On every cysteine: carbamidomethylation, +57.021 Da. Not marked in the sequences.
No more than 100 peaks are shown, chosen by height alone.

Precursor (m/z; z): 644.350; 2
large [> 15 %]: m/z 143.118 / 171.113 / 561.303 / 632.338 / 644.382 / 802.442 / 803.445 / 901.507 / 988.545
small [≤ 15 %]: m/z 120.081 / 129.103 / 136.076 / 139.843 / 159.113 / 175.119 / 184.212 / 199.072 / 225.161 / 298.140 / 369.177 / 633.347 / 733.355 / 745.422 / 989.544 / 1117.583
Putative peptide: GLESVGLAGETVR (99%)
Explained intensity: 85% | Bonds covered: 8 of 12 | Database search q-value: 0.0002 | Measured neutral mass: 1286.685 Da | Order taken from the database: G1-L2, G9-V12
Assigned peaks: y1+ 175.119, y5+ 561.303, y6+ 632.338, y7+ 745.422, y8+ 802.442, y9+ 901.507, y10+ 988.545, y11+ 1117.583, b2+ 171.113, b4-H2O+ 369.177, a2+ 143.118, y6+ 13C 633.347, y8+ 13C 803.445, y10+ 13C 989.544

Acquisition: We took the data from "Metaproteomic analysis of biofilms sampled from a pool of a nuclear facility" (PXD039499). Conditions of this sample: organism: biofilm bacterial community (Sphingomonas, Caulobacter, Acidovorax); material: biofilm scraped from pool wall; setting: storage pool for radioactive materials in a nuclear facility. For digestion, trypsin was used. The instrument in this experiment was Q Exactive HF.